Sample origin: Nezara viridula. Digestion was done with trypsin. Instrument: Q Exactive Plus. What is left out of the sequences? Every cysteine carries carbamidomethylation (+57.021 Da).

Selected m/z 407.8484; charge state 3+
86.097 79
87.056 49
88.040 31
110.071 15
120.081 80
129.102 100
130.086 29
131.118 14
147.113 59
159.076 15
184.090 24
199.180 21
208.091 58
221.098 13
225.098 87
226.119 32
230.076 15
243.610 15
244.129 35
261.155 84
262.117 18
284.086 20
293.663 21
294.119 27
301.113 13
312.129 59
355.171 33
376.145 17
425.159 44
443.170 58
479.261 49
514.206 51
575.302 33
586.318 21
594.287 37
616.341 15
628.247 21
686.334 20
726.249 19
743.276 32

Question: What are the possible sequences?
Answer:
* SHSMANDAFNK	99%

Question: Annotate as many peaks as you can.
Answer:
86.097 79 ?
87.056 49 immonium N
88.040 31 immonium D
110.071 15 immonium H
120.081 80 immonium F
129.102 100 y1-H2O
130.086 29 y1-NH3
131.118 14 ?
147.113 59 y1
159.076 15 ?
184.090 24 ?
199.180 21 ?
208.091 58 ?
221.098 13 ?
225.098 87 b2
226.119 32 ?
230.076 15 int(ND)
243.610 15 ?
244.129 35 y2-NH3
261.155 84 y2
262.117 18 int(FN)
284.086 20 ?
293.663 21 ?
294.119 27 b3-H2O
301.113 13 int(AND)
312.129 59 b3
355.171 33 ?
376.145 17 ?
425.159 44 b4-H2O
443.170 58 b4
479.261 49 y4
514.206 51 b5
575.302 33 ?
586.318 21 ?
594.287 37 y5
616.341 15 ?
628.247 21 b6
686.334 20 ?
726.249 19 b7-NH3
743.276 32 b7

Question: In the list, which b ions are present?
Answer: b2, b3, b4, b5, b6 and b7.